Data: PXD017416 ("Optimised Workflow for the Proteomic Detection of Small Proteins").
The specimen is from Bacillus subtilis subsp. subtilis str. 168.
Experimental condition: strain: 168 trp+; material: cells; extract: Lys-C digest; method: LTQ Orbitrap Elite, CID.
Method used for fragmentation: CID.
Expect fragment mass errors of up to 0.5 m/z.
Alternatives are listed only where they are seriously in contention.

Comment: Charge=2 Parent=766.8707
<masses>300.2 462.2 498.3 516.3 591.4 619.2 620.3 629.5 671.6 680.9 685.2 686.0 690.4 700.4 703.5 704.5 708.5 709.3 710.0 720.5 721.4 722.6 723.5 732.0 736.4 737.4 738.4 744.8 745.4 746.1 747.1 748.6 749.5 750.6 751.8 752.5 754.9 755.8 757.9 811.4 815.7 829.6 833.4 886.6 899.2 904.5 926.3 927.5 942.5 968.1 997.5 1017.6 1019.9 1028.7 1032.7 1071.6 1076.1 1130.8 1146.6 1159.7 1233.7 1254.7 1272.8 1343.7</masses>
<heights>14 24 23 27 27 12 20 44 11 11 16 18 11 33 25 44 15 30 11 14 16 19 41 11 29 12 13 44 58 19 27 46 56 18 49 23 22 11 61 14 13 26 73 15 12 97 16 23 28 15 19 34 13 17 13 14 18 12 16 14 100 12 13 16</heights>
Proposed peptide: (cam)-IESEIAELEGEEK, 60% / IE(cam)SEIAELEGEEK, 10% / something else, 30%
Measured neutral mass: 1531.727 Da
Peaks accounted for, taking the likeliest candidate: 300.2 b2; 462.2 y4; 498.3 b4-H2O; 516.3 b4; 591.4 y5; 629.5 b5; 700.4 b6; 704.5 y6; 757.9 precursor-H2O++; 829.6 b7; 833.4 y7; 904.5 y8; 942.5 b8; 1017.6 y9; 1071.6 b9; 1146.6 y10; 1233.7 y11